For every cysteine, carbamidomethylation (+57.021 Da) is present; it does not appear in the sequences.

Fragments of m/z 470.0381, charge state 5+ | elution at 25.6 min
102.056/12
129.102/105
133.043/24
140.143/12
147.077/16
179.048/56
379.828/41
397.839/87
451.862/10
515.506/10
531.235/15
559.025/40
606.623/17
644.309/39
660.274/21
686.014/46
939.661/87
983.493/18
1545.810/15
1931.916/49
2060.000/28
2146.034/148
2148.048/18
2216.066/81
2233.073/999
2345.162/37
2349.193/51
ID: ISSKLKECCEKPLLEKSHC
Certainty: 90%
Monoisotopic mass: 2345.1542 Da
From protein: Albumin (ALB, P02768)
Location: 295-313
Neutral mass: 2345.154 Da
Order not shown by the fragments: S3-K4, K6-K11, P12-L14, K16-H18
Peaks accounted for: 102.056 imm. E | 133.043 imm. C(cam) | 179.048 y1 | 531.235 y4 | 606.623 y14+++ | 644.309 y15+++ | 660.274 y5 | 983.493 y8 | 2146.034 y17 | 2216.066 y18-NH3 | 2233.073 y18

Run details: Material from Homo sapiens was analysed. There was no protease digestion in this experiment. Measured on Q Exactive.